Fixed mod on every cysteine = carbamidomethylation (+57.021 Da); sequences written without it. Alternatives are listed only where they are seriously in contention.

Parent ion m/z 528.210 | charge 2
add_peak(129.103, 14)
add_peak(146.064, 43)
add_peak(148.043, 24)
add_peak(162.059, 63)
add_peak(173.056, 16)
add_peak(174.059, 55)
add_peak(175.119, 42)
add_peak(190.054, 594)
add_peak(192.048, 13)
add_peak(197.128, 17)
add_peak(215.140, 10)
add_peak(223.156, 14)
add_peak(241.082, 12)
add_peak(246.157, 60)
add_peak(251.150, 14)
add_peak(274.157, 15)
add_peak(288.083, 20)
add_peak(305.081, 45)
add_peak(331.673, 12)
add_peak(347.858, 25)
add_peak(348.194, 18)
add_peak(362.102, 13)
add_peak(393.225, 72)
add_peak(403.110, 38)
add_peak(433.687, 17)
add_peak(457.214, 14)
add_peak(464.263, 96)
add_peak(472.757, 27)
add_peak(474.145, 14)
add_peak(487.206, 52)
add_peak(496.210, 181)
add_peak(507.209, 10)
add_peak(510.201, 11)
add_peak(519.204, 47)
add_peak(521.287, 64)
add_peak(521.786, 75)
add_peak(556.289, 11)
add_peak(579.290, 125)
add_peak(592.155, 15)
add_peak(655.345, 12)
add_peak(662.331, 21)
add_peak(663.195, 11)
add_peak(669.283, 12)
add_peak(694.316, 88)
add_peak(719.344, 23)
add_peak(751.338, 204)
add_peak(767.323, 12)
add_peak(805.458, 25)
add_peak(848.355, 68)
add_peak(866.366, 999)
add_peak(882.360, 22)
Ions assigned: 175.119 y1, 246.157 y2, 288.083 int(GDD), 393.225 y3, 464.263 y4, 579.290 y5, 694.316 y6, 751.338 y7, 848.355 y8-17
Possible peptides:
1) [Carbamyl]-M[Oxidation]NGDDAFAR	high
Modifications: carbamylation on the N-terminus and oxidation on M1; Elemental formula: C41H62N14O17S; Theoretical neutral mass: 1054.4138 Da; Matched intensity: 22%; Backbone bonds with an ion: 7 of 8

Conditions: This sample is of Homo sapiens origin. Enzyme used for proteolysis: trypsin. The fragmentation method was HCD.